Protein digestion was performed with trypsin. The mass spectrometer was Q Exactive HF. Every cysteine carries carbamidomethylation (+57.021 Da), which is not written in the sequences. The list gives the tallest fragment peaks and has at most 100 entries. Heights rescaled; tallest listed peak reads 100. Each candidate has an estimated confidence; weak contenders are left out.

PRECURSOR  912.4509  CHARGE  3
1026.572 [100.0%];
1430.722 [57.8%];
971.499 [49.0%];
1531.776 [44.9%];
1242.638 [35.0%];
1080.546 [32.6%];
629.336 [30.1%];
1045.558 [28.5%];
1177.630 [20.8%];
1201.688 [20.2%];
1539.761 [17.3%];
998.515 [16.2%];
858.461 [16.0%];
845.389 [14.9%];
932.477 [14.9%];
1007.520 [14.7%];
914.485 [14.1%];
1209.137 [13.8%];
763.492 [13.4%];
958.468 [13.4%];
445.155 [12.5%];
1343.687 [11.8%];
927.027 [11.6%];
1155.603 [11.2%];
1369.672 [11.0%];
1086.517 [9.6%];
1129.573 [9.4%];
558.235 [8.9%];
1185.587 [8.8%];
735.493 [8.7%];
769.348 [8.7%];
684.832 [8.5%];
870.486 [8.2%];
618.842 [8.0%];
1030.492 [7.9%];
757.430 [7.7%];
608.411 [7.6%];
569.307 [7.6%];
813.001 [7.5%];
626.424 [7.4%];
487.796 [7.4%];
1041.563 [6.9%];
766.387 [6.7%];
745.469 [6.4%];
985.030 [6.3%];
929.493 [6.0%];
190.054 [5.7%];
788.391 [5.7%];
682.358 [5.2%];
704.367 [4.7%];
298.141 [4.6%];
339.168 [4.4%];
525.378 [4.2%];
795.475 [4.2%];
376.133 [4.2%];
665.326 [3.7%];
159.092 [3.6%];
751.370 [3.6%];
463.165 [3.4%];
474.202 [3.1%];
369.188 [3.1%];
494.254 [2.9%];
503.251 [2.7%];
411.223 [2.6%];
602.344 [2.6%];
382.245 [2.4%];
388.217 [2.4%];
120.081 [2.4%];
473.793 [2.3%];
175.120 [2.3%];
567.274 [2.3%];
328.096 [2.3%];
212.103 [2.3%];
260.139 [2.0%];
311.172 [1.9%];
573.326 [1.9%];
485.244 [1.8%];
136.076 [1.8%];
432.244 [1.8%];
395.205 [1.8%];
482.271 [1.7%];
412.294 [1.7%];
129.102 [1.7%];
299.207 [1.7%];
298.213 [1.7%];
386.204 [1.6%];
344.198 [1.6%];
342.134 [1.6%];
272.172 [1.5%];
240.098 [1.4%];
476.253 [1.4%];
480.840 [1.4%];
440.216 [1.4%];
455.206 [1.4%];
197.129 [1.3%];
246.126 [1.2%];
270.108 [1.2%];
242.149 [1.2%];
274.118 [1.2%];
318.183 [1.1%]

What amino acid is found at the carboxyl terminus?
That is arginine (R).

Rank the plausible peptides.
[Acetyl]-M[Oxidation]WSIFAPEALTSTSEPATKPAGGATR
Confidence: almost certain
Alternative assignments: none found

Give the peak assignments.
120.08 F immonium; 159.09 W immonium; 175.12 y1+; 190.05 b1+; 274.12 int(WS); 298.14 int(APE); 376.13 b2+; 411.22 int(PEAL); 445.16 b3-H2O+; 463.17 b3+; 558.24 b4-H2O+; 569.31 y12-H2O++; 629.34 y7+; 757.43 y8+; 766.39 y16++; 858.46 y18++; 971.50 y20++; 998.52 y21-NH3++; 1026.57 y11+; 1080.55 y22++; 1155.60 y12+; 1242.64 y13+; 1343.69 y14+; 1430.72 y15+; 1531.78 y16+

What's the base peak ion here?
mz=1026.572; ion=y11+; description=the last 11 residues (PATKPAGGATR), charge 1+

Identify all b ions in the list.
b1, b2 and b3.

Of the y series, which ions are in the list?
y1, y7, y8, y11, y12, y13, y14, y15, y16, y18, y20 and y22.

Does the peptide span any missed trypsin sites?
Missed cleavages: none.